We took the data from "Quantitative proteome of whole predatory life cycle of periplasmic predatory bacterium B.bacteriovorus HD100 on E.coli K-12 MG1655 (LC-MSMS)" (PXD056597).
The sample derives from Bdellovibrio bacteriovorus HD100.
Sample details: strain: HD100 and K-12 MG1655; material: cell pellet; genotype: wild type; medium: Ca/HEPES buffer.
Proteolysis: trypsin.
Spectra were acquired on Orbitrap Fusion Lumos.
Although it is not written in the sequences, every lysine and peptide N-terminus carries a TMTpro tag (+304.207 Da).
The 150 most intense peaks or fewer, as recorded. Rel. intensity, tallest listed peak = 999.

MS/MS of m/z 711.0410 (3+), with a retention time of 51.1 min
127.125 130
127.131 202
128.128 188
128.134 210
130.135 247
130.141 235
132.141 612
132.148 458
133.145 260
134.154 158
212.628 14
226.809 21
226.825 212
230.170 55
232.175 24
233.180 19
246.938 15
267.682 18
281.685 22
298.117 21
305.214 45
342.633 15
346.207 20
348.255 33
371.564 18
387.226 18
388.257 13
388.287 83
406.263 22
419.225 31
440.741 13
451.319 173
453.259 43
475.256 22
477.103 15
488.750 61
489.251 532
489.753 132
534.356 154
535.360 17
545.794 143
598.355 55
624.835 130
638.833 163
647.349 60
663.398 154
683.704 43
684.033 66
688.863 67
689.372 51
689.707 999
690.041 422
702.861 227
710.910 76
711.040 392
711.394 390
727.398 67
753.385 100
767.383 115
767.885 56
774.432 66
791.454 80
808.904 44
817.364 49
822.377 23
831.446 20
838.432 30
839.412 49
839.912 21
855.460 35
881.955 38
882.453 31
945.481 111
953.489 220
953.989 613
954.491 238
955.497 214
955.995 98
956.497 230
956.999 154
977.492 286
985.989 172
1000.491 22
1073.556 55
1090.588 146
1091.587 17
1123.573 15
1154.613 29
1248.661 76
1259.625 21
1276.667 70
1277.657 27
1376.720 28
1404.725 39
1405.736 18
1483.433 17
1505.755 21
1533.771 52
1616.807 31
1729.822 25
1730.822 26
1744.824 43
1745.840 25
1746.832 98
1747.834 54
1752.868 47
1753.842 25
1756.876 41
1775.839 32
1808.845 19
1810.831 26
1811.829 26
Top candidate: TREGNDLWQEM[Oxidation]K (99%)
Modifications: oxidation on M11 | Chemical formula: C79[13C]14H149N21[15N]4O29S | Error: -0.6 ppm | Share of listed intensity explained: 62% | Bond coverage: 9 of 11 | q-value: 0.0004 | Source protein: ATP synthase subunit beta (atpD, Q6MGM7) | Taxon: Bdellovibrio bacteriovorus | Measured neutral mass: 2130.101 Da | Order taken from the database: G4-D6
Peak labels:
m/z 127.125: reporter ion
m/z 127.131: reporter ion
m/z 128.128: reporter ion
m/z 128.134: reporter ion
m/z 130.135: reporter ion
m/z 130.141: reporter ion
m/z 132.141: reporter ion
m/z 132.148: reporter ion
m/z 133.145: reporter ion
m/z 134.154: reporter ion
m/z 281.685: b(2)²⁺
m/z 305.214: intact tag
m/z 346.207: b(3)²⁺
m/z 406.263: b(1)
m/z 419.225: y(4)-H2O²⁺
m/z 451.319: y(1)
m/z 489.251: b(6)²⁺
m/z 489.753: b(6)²⁺ 13C
m/z 534.356: y(2)-CH4SO
m/z 535.360: y(2)-CH4SO 13C
m/z 545.794: b(7)²⁺
m/z 598.355: y(2)
m/z 638.833: b(8)²⁺
m/z 663.398: y(3)-CH4SO
m/z 689.707: precursor-CH4SO³⁺
m/z 690.041: precursor-CH4SO³⁺ 13C
m/z 702.861: b(9)²⁺
m/z 711.040: precursor³⁺
m/z 727.398: y(3)
m/z 767.383: b(10)²⁺
m/z 767.885: b(10)²⁺ 13C
m/z 791.454: y(4)-CH4SO
m/z 838.432: y(4)-NH3
m/z 855.460: y(4)
m/z 977.492: b(6)
m/z 1073.556: b(7)-NH3
m/z 1090.588: b(7)
m/z 1091.587: b(7) 13C
m/z 1154.613: y(6)
m/z 1248.661: a(8)
m/z 1259.625: b(8)-NH3
m/z 1276.667: b(8)
m/z 1376.720: a(9)
m/z 1404.725: b(9)
m/z 1405.736: b(9) 13C
m/z 1505.755: y(10)-CH4SO
m/z 1533.771: b(10)
m/z 1616.807: b(11)-CH4SO